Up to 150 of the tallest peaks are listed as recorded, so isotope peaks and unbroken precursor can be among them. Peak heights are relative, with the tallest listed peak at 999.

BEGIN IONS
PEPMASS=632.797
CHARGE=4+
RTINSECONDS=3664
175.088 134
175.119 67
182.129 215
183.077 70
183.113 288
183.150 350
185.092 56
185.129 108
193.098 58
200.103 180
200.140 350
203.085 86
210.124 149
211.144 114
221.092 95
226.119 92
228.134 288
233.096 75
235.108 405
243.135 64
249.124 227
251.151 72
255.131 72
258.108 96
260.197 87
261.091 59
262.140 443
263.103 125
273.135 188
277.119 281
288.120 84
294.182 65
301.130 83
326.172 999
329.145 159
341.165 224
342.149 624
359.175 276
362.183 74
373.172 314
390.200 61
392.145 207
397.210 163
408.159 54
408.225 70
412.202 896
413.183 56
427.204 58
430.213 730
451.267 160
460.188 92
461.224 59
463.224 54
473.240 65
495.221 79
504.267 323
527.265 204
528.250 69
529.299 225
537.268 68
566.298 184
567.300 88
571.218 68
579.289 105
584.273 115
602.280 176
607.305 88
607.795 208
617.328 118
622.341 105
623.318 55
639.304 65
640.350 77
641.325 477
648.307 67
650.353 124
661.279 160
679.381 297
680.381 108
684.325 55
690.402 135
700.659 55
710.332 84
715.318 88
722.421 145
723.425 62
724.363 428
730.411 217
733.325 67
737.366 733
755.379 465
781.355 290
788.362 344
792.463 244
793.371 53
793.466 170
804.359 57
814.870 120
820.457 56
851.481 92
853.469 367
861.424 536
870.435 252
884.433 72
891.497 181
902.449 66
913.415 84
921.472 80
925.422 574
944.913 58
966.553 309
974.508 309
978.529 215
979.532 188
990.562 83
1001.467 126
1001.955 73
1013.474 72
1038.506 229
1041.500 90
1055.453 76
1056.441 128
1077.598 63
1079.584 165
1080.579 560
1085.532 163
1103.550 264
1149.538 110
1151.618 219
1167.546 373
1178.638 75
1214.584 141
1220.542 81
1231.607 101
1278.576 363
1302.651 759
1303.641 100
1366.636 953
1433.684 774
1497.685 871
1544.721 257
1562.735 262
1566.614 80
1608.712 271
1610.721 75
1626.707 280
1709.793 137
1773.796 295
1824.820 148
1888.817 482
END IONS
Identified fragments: internal PLD 326.172 | y_11 1366.636 | b_4-H2O 412.202 | y_12 1497.685 | y_12-CH4SO 1433.684 | y_11-CH4SO 1302.651 | b_7-H2O 737.366 | b_4 430.213 | b_3-NH3 342.149 | y_7 925.422 | y_7-CH4SO 861.424 | y_15 1888.817 | y_5 641.325 | b_7 755.379 | y_2 262.140 | y_6-CH4SO 724.363 | internal DF-CO 235.108 | y_9 1167.546 | y_10-NH3 1278.576 | internal PL-CO 183.150 | a_2 200.140 | y_6 788.362 | y_4 504.267 | y_3-H2O 373.172 | y_8-CH4SO 974.508 | y_14 1773.796 | b_2 228.134 | internal FE 277.119 | b_3 359.175 | y_13-H2O 1608.712 | y_9-CH4SO 1103.550 | y_13-CH4SO 1562.735 | y_8 1038.506 | internal FE-CO 249.124 | b_3-H2O 341.165 | internal DFE 392.145 | b_5 527.265 | internal AQ 200.103 | internal PLDFE 602.280 | internal APLD 397.210 | internal AQE 329.145 | b_2-H2O 210.124 | y_15-CH4SO 1824.820 | y_14-CH4SO 1709.793 | internal MA-CO 175.088 | internal DF 263.103 | y_9^2+ 584.273 | internal PL 211.144 | y_9-H2O 1149.538 | b_6-H2O 622.341 | y_10-CH4SO 1231.607 | internal QE 258.108 | internal EMAQ 460.188 | internal MA 203.085 | internal HLED 495.221 | b_6 640.350 | internal EM-CO 233.096 | b_9-H2O 1013.474 | internal LH 251.151 | b_8-H2O 884.433 | internal PLDFEM 733.325 | y_10^2+ 648.307 | b_8 902.449 | y_10-H2O^2+ 639.304 | internal PLDF 473.240 | internal EL 243.135 | internal EM 261.091 | y_15^2+ 944.913 | b_4-NH3 413.183 | b_6-NH3 623.318 | internal FEM 408.159
Possible sequences:
1) QVMAPLDFEMAQELHM[Oxidation]HLEDK (99%)
PTMs: oxidation on M16; Formula: C109H170N28O35S3; Theoretical neutral mass: 2527.1546 Da; Backbone bonds with an ion: 17 of 20; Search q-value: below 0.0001; Protein match: Pyridine nucleotide-disulfide oxidoreductase (FUT82_17000, A0A0B7GSM5); Position in protein: 184-204; Measured neutral mass: 2527.159 Da; Stretches of unproven order: Q1-V2, L18-E19, D20-K21
Likely interfering peptide: IATGEIIDYLR, 2+, precursor 632.35. Ions: y_1 175.119 | b_2 185.129 | y_3 451.267 | y_4 566.298 | y_5 679.381 | y_6 792.463 | y_8 978.529

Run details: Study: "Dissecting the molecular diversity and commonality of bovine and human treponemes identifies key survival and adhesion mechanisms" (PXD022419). Experimental condition: organism: Treponema phagedenis; material: cell pellet. enzyme=trypsin. Mass spectrometer used: Q Exactive.